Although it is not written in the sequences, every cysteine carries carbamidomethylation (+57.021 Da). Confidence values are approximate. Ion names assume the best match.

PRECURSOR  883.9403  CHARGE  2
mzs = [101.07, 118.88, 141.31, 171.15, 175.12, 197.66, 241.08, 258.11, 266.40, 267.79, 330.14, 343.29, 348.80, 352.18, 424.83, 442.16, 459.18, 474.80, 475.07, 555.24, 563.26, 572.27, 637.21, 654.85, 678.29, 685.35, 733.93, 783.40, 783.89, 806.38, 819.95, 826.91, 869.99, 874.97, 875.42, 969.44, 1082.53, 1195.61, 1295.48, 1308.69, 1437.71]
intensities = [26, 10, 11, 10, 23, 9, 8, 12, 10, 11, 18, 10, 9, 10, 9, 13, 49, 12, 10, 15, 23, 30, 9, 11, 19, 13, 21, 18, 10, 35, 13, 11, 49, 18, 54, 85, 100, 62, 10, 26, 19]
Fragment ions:
y1: 175.12
y4: 563.26
y5: 678.29
y6: 806.38
y7: 969.44
y8: 1082.53
y9: 1195.61
y10: 1308.69
y10²⁺: 654.85
y12²⁺: 783.40
y13²⁺: 826.91
b3: 330.14
b4: 459.18
b5: 572.27
b6: 685.35
b4-NH3: 442.16
b5-NH3: 555.24
precursor-NH3²⁺: 875.42
internal QE: 258.11
imm. Q: 101.07
Putative peptide: NSQELILYKDEQMR, 0.99
Modified residues: none; Chemical formula: C75H123N21O26S; Bond coverage: 11 of 13; Protein match: DUF7725 domain-containing protein (AXG93_3986s1230, A0A176VQF2); Protein positions: 312-325; Protein's organism: Marchantia polymorpha; Observed mass: 1765.866 Da; Stretches of unproven order: E11-M13

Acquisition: The sample derives from Marchantia polymorpha. Digested with trypsin. Instrument and fragmentation method: Q Exactive Plus, HCD.